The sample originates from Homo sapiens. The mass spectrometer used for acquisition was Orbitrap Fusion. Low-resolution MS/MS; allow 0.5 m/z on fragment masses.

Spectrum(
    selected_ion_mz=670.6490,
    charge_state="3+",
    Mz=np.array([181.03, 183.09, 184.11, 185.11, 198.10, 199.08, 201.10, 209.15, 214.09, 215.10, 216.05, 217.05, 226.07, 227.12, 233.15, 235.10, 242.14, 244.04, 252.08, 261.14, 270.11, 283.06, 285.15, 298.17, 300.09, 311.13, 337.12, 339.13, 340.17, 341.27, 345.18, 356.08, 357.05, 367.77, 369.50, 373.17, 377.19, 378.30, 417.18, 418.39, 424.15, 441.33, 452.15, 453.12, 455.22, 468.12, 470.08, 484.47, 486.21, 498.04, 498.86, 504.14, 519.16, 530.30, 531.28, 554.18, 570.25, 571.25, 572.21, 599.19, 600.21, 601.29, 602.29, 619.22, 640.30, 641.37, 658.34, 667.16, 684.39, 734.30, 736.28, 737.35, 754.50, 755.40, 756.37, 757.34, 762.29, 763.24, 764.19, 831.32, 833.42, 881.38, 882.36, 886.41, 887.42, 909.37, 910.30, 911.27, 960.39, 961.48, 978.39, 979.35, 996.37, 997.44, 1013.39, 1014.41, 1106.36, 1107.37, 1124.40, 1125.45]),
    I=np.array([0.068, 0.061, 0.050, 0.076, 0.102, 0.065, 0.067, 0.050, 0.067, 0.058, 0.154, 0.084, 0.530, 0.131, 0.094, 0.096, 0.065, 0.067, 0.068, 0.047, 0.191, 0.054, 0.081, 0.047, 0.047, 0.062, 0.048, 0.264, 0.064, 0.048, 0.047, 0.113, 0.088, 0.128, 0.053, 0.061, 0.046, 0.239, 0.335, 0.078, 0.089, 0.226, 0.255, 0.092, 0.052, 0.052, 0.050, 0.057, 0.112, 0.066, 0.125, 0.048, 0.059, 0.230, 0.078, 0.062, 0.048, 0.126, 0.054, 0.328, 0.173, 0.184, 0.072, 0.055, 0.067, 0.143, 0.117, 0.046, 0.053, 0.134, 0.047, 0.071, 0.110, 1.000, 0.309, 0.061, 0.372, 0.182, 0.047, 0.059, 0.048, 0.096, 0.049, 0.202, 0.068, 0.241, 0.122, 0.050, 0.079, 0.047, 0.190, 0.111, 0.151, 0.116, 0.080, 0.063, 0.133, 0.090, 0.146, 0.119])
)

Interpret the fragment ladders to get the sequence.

The 3+ precursor ion, m/z 670.6490, has neutral mass 2008.925 Da.

Beginning at water plus a proton (19.018), read the y ions from the C-terminus:
y2 270.11: +251.09 = a gap that fits H + N (order open)
y3 417.18: +147.07 = F
y4 530.30: +113.12 = L/I
y5 658.34: +128.04 = K/Q
y6 755.40: +97.06 = P
y7 886.41: +131.01 = M
From the final y ion to the whole peptide (MH+): 1123.52 = unidentified residues

The b-ion series, read from the N-terminus, with a start of 1.007 (one proton):
b2 244.04: +243.03 = a gap that fits D + K/Q, or E + N, or G + W, or R + S (order open)
b4 452.15: +208.11 = a gap that fits A + H (order open)
b5 599.19: +147.04 = F
b6 762.29: +163.10 = Y
b7 909.37: +147.08 = F
b8 996.37: +87.00 = S
b9 1124.40: +128.03 = K/Q

These singly charged ions give only part of the sequence: [gap 243.03][gap 208.11]FYFS(K/Q)MP(K/Q)LF[gap 251.09]. L is written for L/I.

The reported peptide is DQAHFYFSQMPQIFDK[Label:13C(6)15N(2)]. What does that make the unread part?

DQ weighs 243.086, for the gap of 243.03.
AH weighs 208.096, for the gap of 208.11.
DK[Label:13C(6)15N(2)] weighs 251.136, for the gap of 251.09.
Whole peptide: calculated 2008.923 Da, measured 2008.925.

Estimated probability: 99%
Peak labels:
755.40 y6
226.07 b2-H2O
762.29 b6
417.18 y3
599.19 b5
756.37 y6 iso1
452.15 b4
909.37 b7
378.30 y6++
530.30 y4
886.41 y7
270.11 y2
978.39 b8-H2O
763.24 b6 iso1
600.21 b5 iso1
216.05 a2
996.37 b8
1124.40 b9
734.30 a6
571.25 a5
498.86 b8++ or y8-H2O++
910.30 b7 iso1
1125.45 b9 iso1
658.34 y5
997.44 b8 iso1
979.35 b8-H2O iso1
881.38 a7
453.12 b4 iso1
424.15 a4
531.28 y4 iso1
737.35 y6-H2O
252.08 y2-H2O
887.42 y7 iso1
640.30 y5-H2O
244.04 b2
300.09 b5++